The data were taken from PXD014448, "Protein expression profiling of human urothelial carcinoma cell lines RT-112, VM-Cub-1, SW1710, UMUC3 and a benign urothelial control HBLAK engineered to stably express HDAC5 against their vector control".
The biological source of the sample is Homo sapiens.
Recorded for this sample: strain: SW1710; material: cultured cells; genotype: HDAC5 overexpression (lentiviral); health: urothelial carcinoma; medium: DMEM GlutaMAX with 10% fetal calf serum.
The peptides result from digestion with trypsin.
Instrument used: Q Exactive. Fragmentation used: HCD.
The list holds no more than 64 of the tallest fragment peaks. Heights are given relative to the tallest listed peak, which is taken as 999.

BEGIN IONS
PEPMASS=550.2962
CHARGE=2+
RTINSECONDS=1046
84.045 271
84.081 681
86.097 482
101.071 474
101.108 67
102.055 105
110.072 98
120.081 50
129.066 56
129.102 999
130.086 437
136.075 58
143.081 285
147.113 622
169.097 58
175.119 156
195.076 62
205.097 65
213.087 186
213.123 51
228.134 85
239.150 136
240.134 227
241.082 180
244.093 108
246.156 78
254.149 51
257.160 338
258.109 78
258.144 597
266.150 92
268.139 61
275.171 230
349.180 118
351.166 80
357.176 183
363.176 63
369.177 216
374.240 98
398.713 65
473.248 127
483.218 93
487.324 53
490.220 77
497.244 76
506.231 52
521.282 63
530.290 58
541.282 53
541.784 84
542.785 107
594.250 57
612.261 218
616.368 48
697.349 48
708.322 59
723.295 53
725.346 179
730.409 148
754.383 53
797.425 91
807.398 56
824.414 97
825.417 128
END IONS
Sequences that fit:
- QRPDLGSAQK, probable
Precursor error: -0.3 ppm
Cleavages seen: 4 of 9
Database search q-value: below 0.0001
Source protein: DNA replication licensing factor MCM4 (MCM4, P33991)
Residues: 114-123
Organism: Homo sapiens
Observed mass: 1098.578 Da
Order not shown by the fragments: Q1-D4, L5-S7
Labelled peaks: y1 +K = 147.113; y2 +Q = 275.171; b4 = 497.244; b7 +LGS = 754.383; b8 +A = 825.417; y1-H2O = 129.102; y1-NH3 = 130.086; y2-H2O = 257.160; y2-NH3 = 258.144; b2-NH3 = 268.139; a1 = 101.071; a8 = 797.425; precursor-NH3²⁺ = 541.784; imm. Q-NH3 = 84.045; imm. K-NH3 = 84.081; imm. L/I = 86.097; imm. K = 101.108